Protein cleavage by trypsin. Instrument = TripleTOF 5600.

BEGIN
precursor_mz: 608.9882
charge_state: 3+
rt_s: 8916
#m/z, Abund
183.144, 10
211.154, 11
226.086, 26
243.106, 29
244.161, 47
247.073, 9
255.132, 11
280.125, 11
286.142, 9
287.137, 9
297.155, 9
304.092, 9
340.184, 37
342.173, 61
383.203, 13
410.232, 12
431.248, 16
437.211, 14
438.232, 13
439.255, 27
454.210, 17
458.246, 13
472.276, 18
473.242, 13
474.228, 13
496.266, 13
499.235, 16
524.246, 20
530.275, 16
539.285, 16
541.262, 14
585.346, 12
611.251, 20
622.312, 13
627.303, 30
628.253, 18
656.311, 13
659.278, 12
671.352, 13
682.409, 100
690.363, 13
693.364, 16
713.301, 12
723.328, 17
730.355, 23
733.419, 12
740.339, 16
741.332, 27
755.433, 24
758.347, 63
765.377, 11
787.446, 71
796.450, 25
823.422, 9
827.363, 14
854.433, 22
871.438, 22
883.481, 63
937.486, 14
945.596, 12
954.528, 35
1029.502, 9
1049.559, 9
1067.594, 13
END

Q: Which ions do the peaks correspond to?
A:
- 226.086: b2-NH3
- 243.106: b2
- 244.161: y2
- 247.073: internal-MD
- 304.092: internal-MDG
- 340.184: internal-PIE
- 342.173: b3
- 439.255: internal-PIEV
- 472.276: y4
- 585.346: y5
- 682.409: y6
- 730.355: a7
- 740.339: b7-H2O
- 741.332: b7-NH3
- 758.347: b7
- 796.450: y7
- 871.438: b8
- 883.481: y8
- 937.486: y9-NH3
- 954.528: y9
- 1029.502: b10
- 1067.594: y10

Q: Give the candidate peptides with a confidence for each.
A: NQVMDGLLASNPIEVPK
Assignment confidence: 99%

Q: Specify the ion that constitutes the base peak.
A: Identity of m/z 682.409: y6 - the last 6 residues (PIEVPK), charge 1+.

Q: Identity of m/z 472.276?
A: The signal at m/z 472.276 corresponds to y4, namely the last 4 residues (EVPK), charge 1+.

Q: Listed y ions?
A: y2, y4, y5, y6, y7, y8, y9 and y10.